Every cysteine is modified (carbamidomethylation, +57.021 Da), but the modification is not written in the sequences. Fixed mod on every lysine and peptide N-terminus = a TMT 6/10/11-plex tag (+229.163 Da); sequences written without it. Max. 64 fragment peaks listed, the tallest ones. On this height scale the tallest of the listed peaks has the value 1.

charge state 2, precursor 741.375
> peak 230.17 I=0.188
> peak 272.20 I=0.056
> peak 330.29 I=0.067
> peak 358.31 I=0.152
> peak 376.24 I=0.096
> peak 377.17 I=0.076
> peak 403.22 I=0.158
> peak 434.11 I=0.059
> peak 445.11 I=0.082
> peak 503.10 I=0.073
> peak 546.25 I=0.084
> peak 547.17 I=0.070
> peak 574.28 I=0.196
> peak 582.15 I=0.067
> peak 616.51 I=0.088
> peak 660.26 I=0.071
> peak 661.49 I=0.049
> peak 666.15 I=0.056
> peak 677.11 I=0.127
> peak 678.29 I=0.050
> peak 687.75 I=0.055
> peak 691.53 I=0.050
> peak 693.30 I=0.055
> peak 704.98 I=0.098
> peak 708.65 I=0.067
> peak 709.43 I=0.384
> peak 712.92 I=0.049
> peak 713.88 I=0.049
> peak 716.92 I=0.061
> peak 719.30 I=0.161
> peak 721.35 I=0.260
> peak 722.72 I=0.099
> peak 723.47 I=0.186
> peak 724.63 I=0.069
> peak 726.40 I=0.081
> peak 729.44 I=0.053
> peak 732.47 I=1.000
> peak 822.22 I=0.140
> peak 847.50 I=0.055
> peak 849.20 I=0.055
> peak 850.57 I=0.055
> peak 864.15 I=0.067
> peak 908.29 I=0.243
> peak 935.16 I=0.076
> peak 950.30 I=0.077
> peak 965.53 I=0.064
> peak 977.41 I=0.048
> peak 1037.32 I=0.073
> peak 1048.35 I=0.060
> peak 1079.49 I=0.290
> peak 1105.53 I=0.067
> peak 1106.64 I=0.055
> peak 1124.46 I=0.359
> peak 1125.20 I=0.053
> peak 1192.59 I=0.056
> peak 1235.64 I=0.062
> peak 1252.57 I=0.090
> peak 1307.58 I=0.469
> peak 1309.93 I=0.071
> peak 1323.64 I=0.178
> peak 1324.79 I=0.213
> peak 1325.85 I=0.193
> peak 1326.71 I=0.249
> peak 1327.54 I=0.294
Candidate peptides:
1. QSEFTQELDR - 99%
Modifications: only the fixed ones
Chemical formula: C60[13C]4H101N16[15N]O23
Source protein: DNA-directed RNA polymerase I subunit RPA49 (PAPYR_5341, A0ABQ8UHY2)
Location: 174-183
Organism: Paratrimastix pyriformis
Fragment assignments:
y(3)	403.22
y(5)	660.26
y(7)	908.29
y(8)	1037.32
y(9)	1124.46
b(1)	358.31
b(2)	445.11
b(3)	574.28
b(4)	721.35
b(7)	1079.49
b(8)	1192.59
b(9)	1307.58
y(2)-H2O	272.20
a(1)	330.29
a(3)	546.25
a(4)	693.30
precursor-H2O²⁺	732.47

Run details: Taxonomy: Paratrimastix pyriformis. Sample details: material: cells; tmt channels: differential centrifugation subcellular fractions (LOPIT). The enzyme used for digestion was trypsin. Instrument = Orbitrap Fusion; fragmentation = CID. Fragment m/z values are accurate only to about 0.5.